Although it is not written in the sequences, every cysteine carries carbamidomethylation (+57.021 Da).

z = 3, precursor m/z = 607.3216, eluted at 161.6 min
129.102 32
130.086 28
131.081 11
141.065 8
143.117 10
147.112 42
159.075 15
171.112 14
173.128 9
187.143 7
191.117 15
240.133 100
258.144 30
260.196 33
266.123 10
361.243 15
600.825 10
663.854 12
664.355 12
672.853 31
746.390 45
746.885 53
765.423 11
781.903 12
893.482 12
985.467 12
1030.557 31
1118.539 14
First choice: GTVAFGSGLHQWAFTLK
Conf.: 0.99
Molecular formula: C86H126N22O22; Calculated monoisotopic mass: 1818.9417 Da; Bond coverage: 11 of 16; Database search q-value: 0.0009; Measured neutral mass: 1818.943 Da; Order not shown by the fragments: G1-T2, G6-S7, G8-L9, W12-F14
Peak identities:
m/z 240.133: b(3)-H2O
m/z 746.885: y(13)^2 isotope
m/z 746.390: y(13)^2
m/z 147.112: y(1)
m/z 260.196: y(2)
m/z 129.102: y(1)-H2O
m/z 1030.557: y(8)
m/z 672.853: y(12)^2
m/z 258.144: b(3)
m/z 130.086: y(1)-NH3
m/z 361.243: y(3)
m/z 159.075: b(2)
m/z 171.112: internal VA
m/z 664.355: y(12)-H2O^2 isotope
m/z 781.903: y(14)^2
m/z 663.854: y(12)-H2O^2
m/z 893.482: y(7)
m/z 131.081: a(2)
m/z 765.423: y(6)
m/z 600.825: y(10)^2
m/z 143.117: internal VA-CO
m/z 266.123: internal HQ
m/z 141.065: b(2)-H2O

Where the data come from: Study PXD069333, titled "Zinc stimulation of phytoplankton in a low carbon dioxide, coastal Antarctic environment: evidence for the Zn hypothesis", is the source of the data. Sample details: organism: marine phytoplankton community (marine metagenome); material: seawater particulate biomass on GFF filter; setting: coastal Antarctic surface ocean, shipboard incubation; treatment: iron + zinc. Digestion was done with trypsin. Mass spectrometer: Orbitrap Fusion.